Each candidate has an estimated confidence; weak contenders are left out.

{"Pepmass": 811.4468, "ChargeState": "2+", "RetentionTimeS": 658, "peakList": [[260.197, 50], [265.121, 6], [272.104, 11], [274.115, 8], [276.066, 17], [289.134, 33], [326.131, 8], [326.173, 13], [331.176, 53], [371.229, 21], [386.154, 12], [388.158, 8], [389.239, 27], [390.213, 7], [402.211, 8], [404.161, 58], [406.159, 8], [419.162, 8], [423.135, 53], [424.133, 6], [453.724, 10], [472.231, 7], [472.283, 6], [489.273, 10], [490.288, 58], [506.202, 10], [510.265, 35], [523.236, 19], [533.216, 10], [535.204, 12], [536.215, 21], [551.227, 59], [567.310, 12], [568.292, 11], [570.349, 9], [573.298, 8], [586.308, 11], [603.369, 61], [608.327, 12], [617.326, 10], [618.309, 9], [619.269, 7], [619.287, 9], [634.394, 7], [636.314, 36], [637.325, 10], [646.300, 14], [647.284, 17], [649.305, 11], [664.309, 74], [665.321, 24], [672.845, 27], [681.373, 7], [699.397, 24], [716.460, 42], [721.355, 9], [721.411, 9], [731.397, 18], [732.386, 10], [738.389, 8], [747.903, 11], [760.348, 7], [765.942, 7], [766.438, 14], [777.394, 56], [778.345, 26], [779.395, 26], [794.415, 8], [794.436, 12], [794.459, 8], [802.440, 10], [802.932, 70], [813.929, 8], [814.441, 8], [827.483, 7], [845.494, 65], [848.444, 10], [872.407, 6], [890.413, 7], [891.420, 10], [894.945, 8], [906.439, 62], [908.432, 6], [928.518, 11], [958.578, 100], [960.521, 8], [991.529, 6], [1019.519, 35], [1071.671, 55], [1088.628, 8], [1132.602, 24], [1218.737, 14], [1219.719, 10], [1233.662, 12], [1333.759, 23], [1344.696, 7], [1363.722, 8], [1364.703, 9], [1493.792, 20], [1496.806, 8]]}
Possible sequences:
- KC(cam)DFIIEILTELK	0.99
Formula: C74H124N16O22S; Calculated mass: 1620.8797 Da; Mass error: -0.4 ppm; Matched intensity: 69%; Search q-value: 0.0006; Protein: Beta-xylanase (Cthe_1838, A3DGI0); Position in protein: 415-427; Neutral mass: 1620.879 Da
Marked peaks: y_2 = 260.197, b_2-NH3 = 272.104, internal-C(cam)D = 276.066, b_2 = 289.134, y_3-H2O = 371.229, b_3-H2O = 386.154, y_3 = 389.239, b_3 = 404.161, internal-C(cam)DF = 423.135, b_7^2 = 453.724, y_4-H2O = 472.283, internal-DFII = 489.273, y_4 = 490.288, b_8^2 = 510.265, a_4 = 523.236, b_4-H2O = 533.216, internal-C(cam)DFI = 536.215, b_4 = 551.227, y_5 = 603.369, b_10-H2O^2 = 608.327, b_10^2 = 617.326, a_5 = 636.314, b_5-H2O = 646.300, b_5-NH3 = 647.284, b_5 = 664.309, b_11-H2O^2 = 672.845, y_6 = 716.460, b_12^2 = 738.389, b_6 = 777.394, parent-H2O^2 = 802.440, parent-NH3^2 = 802.932, y_7-H2O = 827.483, y_7 = 845.494, b_7 = 906.439, y_8 = 958.578, a_8 = 991.529, b_8 = 1019.519, y_9 = 1071.671, b_9 = 1132.602, y_10 = 1218.737, b_10 = 1233.662, y_11 = 1333.759, b_11-H2O = 1344.696, y_12 = 1493.792

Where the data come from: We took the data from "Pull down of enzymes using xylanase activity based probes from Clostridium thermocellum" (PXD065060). Species of origin: Acetivibrio thermocellus DSM 2360. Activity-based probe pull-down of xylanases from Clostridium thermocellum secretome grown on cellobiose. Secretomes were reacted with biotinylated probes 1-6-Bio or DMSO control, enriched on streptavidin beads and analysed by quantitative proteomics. Recorded for this sample: strain: DSM 2360; material: secretome; medium: MTC medium with cellobiose. The digestion used trypsin. For these measurements the instrument was timsTOF HT.